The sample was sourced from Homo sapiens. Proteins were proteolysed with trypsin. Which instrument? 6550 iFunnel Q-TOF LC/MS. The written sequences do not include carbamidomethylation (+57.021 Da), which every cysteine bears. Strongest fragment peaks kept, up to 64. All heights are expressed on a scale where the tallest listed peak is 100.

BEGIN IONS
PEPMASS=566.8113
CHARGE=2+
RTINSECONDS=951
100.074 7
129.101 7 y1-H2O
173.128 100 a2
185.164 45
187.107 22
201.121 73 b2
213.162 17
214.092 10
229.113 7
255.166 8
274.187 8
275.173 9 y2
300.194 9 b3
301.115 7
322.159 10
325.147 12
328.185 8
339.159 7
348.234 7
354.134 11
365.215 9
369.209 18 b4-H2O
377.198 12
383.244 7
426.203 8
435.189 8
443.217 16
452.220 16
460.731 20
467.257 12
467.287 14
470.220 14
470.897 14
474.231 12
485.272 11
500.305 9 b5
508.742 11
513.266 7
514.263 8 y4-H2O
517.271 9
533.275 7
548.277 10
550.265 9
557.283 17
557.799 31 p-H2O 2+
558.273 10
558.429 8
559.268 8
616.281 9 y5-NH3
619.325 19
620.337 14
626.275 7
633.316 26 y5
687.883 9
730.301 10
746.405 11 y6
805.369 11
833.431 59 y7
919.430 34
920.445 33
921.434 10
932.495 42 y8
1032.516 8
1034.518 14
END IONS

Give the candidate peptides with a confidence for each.
TVVSLTQEQK
Reliability: very strong, 99%
Runners-up: none
Further peaks fit a co-eluting peptide: VLDNAIETEK, 2+, precursor 566.30. Ions: 328.19 -> b3; 377.20 -> y3; 513.27 -> b5; 619.33 -> y5; 919.43 -> y8; 1032.52 -> y9